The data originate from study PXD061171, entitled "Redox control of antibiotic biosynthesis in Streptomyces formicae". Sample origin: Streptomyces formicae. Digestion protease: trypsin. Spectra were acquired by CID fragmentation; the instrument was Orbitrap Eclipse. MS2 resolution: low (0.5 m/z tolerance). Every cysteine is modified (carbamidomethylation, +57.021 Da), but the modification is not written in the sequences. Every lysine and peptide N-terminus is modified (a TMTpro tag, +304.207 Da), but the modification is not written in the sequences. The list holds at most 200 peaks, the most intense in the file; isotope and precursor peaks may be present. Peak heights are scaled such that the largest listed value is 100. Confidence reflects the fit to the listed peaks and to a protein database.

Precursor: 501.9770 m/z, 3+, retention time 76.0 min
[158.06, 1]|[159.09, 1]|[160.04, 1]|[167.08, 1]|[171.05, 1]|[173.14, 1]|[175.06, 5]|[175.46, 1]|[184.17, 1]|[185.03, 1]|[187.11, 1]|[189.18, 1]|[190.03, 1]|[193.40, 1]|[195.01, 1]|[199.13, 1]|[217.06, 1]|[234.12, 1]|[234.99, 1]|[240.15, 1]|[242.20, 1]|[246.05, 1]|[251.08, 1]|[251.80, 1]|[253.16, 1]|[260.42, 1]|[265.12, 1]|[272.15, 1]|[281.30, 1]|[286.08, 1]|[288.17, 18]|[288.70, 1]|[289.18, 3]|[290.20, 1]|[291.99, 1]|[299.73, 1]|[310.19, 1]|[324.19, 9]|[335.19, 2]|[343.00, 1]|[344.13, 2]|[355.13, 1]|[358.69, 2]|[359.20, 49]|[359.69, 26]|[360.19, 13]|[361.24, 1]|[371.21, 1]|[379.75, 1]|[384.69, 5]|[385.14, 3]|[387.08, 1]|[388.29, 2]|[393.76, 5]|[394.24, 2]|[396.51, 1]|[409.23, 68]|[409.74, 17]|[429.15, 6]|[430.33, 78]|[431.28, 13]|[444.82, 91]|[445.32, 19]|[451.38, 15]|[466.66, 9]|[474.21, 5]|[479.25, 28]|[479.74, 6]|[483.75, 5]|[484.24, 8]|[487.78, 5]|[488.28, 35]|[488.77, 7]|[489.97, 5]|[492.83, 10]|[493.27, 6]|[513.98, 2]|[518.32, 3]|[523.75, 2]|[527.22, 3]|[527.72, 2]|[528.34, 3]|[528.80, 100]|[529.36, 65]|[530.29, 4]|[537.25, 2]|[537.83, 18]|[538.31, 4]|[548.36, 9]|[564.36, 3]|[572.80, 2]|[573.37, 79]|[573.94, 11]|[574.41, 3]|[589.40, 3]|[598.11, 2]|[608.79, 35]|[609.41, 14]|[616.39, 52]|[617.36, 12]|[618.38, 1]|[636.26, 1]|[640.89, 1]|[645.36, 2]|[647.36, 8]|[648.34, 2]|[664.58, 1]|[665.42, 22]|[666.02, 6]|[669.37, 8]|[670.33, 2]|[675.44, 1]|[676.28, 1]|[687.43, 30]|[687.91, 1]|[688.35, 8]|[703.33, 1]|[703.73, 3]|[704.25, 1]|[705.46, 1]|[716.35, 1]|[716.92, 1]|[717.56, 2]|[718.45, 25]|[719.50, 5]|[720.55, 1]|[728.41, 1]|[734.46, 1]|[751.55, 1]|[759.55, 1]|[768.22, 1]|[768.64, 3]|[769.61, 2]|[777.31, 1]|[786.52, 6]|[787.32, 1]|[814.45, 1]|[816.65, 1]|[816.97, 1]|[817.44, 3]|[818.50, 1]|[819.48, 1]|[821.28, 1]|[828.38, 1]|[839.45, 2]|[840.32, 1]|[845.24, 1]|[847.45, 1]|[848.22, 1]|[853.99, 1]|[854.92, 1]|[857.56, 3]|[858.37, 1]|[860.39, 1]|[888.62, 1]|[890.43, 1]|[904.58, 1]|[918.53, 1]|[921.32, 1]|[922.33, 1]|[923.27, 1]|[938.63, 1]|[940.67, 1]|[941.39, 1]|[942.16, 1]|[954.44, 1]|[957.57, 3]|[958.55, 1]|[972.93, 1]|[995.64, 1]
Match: GSVVAVASVAALR 99%
Calculated monoisotopic mass: 1502.9105 Da
Bond coverage: 11 of 12
Protein match: 3-oxoacyl-[acyl-carrier protein] reductase (KY5_0757c, A0A291Q2R5)
Protein positions: 127-139
Taxon: Streptomyces formicae
Observed mass: 1502.909 Da
Stretches of unproven order: G1-S2
What each peak is:
- 175.06: y1+
- 288.17: y2+
- 324.19: b4++
- 359.20: y3+
- 359.69: b5++
- 393.76: y8++
- 409.23: b6++
- 430.33: y4+
- 444.82: b7++
- 479.25: b8-H2O++ or y10++
- 488.28: b8++
- 528.34: y11++
- 529.36: y5+
- 537.83: b9++
- 548.36: b3+
- 564.36: b10-H2O++
- 573.37: b10++
- 608.79: b11++
- 616.39: y6+
- 617.36: y6+ isotope
- 647.36: b4+
- 648.34: b4+ isotope
- 665.42: b12++
- 669.37: y7-H2O+
- 670.33: y7-H2O+ isotope
- 687.43: y7+
- 718.45: b5+
- 719.50: b5+ isotope
- 786.52: y8+
- 787.32: y8+ isotope
- 817.44: b6+
- 818.50: b6+ isotope
- 857.56: y9+
- 858.37: y9+ isotope
- 957.57: b8-H2O+
- 958.55: b8-H2O+ isotope